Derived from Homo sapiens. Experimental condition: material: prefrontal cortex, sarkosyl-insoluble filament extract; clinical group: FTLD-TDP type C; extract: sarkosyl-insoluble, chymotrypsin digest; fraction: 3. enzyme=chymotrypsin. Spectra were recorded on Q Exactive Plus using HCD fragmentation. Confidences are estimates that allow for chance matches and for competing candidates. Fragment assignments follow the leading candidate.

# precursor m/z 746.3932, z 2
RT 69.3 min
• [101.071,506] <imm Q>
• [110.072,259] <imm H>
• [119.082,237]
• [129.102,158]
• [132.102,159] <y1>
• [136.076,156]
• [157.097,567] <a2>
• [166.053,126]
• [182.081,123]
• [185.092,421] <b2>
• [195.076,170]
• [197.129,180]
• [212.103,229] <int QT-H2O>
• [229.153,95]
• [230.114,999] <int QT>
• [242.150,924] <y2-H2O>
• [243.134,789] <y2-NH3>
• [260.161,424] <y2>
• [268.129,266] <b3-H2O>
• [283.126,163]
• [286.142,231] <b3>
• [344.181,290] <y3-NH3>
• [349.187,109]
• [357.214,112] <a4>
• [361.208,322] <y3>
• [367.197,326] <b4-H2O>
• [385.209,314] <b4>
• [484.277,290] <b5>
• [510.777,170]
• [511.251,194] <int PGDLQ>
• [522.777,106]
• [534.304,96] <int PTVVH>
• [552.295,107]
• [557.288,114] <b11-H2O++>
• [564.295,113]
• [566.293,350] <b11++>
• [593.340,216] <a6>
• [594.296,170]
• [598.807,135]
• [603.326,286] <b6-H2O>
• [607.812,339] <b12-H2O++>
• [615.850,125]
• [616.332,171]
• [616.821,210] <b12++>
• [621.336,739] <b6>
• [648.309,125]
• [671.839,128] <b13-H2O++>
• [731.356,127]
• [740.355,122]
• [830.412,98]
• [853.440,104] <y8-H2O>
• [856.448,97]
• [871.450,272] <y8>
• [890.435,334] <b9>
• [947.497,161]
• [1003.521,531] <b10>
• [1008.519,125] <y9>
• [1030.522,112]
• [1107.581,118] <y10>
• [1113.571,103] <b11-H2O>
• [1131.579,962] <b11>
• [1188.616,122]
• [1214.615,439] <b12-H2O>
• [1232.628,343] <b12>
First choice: SPTVVHPGDLQTQL - 0.99
Calculated monoisotopic mass: 1490.7729 Da
Mass error: -0.7 ppm
Share of listed intensity explained: 79%
Bonds covered: 10 of 13
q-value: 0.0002
Observed mass: 1490.772 Da
Residues whose order the peaks leave open: S1-P2, P7-D9